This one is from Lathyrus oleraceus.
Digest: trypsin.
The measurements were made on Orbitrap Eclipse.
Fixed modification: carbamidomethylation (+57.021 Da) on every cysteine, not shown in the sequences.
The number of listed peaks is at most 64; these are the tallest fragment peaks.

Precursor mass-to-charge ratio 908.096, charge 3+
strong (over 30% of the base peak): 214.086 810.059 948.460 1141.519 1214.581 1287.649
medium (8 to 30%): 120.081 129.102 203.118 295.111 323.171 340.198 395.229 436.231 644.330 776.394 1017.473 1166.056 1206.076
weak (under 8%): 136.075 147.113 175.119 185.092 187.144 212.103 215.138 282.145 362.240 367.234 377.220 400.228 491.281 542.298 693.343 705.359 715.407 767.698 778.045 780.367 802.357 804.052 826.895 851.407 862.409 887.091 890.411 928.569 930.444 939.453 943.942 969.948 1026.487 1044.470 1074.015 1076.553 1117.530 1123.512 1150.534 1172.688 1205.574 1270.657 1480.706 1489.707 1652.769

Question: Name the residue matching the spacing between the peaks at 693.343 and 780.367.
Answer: They sit 87.024 apart, and that matches serine (S) (residue mass 87.032).

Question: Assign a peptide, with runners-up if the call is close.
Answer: FM[+15.9949]PPSIFYAYSDPNKPASSDESKK
Estimated probability: 0.99

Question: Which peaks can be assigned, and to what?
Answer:
- immonium F, 120.081
- y1-H2O, 129.102
- immonium Y, 136.075
- y1, 147.113
- int(PS), 185.092
- int(PN), 212.103
- int(PPS), 282.145
- b2, 295.111
- int(PNK), 340.198
- y3, 362.240
- int(PPSI), 395.229
- y4, 491.281
- int(PPSIF), 542.298
- y12^2, 644.330
- y6, 693.343
- int(PPSIFY), 705.359
- y7, 780.367
- y22^3, 810.059
- y15^2, 826.895
- y8, 851.407
- y16^2, 862.409
- y9-H2O, 930.444
- y17^2, 943.942
- y9, 948.460
- y18^2, 1017.473
- y19^2, 1074.015
- y10, 1076.553
- y20^2, 1117.530
- y21^2, 1166.056
- y22-H2O^2, 1205.574
- y22-NH3^2, 1206.076
- y22^2, 1214.581
- y12, 1287.649
- y14, 1489.707
- y15, 1652.769